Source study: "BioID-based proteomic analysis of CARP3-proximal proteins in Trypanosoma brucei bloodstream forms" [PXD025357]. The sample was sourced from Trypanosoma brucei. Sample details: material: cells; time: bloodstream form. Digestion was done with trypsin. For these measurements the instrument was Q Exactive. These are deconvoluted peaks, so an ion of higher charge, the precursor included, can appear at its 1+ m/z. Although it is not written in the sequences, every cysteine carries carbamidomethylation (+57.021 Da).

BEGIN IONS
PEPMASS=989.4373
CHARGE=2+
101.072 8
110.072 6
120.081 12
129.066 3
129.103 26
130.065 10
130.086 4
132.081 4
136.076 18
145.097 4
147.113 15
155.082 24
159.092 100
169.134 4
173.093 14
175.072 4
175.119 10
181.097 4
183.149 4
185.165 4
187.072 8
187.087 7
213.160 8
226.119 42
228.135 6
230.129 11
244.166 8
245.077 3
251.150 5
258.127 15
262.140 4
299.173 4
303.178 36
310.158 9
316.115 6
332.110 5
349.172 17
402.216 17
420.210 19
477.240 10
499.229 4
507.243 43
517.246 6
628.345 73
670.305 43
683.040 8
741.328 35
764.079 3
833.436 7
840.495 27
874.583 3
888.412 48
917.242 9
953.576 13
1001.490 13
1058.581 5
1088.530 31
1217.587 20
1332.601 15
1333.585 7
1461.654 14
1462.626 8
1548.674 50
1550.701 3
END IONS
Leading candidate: ATAWSEDESLFAYSASDK
Reliability: 0.99
Modified residues: none | Molecular formula: C87H124N20O33 | Intensity explained: 57% | Bonds covered: 13 of 17 | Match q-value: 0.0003
Assigned peaks: imm. F 120.08, y1-H2O 129.10, y1-NH3 130.09, imm. Y 136.08, a2 145.10, y1 147.11, b2-H2O 155.08, imm. W 159.09, b2 173.09, b3-H2O 226.12, int ED 245.08, y2 262.14, int SED 332.11, y3 349.17, y4 420.21, b5-H2O 499.23, y5 507.24, b5 517.25, y6 670.31, y8 888.41, y9 1001.49, y10 1088.53, y12 1332.60, y13 1461.65, y14 1548.67